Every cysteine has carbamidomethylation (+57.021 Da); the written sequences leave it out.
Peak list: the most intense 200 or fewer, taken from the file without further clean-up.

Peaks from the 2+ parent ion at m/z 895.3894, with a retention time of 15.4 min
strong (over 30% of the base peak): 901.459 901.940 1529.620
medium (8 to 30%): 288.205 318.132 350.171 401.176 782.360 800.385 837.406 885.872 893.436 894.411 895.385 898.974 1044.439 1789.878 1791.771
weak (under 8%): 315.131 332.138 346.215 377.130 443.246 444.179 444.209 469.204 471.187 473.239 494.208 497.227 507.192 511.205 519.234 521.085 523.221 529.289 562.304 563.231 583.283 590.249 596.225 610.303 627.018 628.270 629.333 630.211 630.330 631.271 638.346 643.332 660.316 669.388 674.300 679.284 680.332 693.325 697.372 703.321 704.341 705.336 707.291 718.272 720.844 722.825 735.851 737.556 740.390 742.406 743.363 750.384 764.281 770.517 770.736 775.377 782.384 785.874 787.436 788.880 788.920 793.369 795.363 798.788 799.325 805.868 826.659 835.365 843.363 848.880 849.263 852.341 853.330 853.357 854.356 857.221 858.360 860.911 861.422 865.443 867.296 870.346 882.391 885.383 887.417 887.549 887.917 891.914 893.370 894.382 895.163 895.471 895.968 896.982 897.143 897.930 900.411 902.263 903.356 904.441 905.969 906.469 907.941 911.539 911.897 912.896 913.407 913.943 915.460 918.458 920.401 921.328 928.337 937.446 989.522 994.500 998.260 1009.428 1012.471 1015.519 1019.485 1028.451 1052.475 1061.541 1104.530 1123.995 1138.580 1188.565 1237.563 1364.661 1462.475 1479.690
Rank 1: LFPDTESFSSNESDSK
Probability: 0.60
Labelled peaks: 679.284: y6, 853.357: y8 +SS, 1529.620: y14, 473.239: b4, 703.321: b6 +TE, 937.446: b8 +SF

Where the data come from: organism=Saccharomyces cerevisiae. Isolated vacuoles digested with the iST kit; label-free DDA-PASEF on a timsTOF Pro; searched against UniProt yeast with PEAKS Studio X at 1% FDR. The sample: strain: BY4741; material: isolated vacuoles; genotype: vps35 deletion; time: stationary phase. Digestion of the proteins employed trypsin. Instrument: timsTOF Pro.